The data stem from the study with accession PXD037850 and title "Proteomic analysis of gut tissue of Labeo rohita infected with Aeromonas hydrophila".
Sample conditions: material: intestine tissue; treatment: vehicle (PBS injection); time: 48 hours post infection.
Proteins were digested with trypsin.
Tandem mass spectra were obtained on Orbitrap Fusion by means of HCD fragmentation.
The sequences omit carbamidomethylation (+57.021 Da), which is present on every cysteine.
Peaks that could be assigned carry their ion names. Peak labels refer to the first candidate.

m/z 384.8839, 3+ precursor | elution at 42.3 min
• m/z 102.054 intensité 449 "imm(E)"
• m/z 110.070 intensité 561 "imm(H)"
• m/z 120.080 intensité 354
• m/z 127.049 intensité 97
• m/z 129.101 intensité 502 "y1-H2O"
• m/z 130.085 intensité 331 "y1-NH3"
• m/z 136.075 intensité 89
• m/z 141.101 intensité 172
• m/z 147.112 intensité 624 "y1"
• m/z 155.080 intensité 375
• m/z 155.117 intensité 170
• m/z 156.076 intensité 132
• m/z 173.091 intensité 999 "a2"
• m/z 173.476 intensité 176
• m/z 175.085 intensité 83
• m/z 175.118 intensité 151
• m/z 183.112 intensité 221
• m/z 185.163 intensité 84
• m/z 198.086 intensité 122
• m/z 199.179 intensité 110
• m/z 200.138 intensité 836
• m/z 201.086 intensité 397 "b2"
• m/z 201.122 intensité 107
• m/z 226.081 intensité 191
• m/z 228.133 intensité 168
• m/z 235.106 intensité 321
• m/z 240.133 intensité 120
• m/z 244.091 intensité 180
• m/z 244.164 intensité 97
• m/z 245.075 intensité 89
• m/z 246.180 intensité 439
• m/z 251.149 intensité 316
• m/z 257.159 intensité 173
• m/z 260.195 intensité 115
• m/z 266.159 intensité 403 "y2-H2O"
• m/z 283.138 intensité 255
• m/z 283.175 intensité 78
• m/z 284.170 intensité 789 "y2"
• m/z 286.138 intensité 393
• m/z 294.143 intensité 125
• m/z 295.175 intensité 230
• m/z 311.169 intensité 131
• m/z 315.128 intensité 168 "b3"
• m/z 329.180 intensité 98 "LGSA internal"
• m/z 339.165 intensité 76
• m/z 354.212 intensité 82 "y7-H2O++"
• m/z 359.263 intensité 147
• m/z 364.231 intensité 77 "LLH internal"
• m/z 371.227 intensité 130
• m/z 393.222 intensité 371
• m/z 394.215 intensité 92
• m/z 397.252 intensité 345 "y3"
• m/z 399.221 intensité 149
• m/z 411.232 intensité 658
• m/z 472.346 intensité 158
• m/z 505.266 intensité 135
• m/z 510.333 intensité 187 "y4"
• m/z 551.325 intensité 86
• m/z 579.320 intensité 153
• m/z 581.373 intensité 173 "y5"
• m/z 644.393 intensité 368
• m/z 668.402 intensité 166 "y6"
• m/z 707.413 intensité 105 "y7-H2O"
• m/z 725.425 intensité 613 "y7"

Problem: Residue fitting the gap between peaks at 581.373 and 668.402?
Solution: The gap comes to 87.029. The residue that fits is serine (S), residue mass 87.032.

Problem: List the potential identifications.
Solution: AENLGSALLHK
Est. probability: 99%
Competing matches: none

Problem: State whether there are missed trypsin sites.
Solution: Zero.

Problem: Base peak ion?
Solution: The m/z 173.091 peak is a2, meaning the first 2 residues (AE), charge 1+, minus CO.

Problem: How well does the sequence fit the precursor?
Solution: The error is 0.0 ppm relative to the theoretical m/z of 384.8839.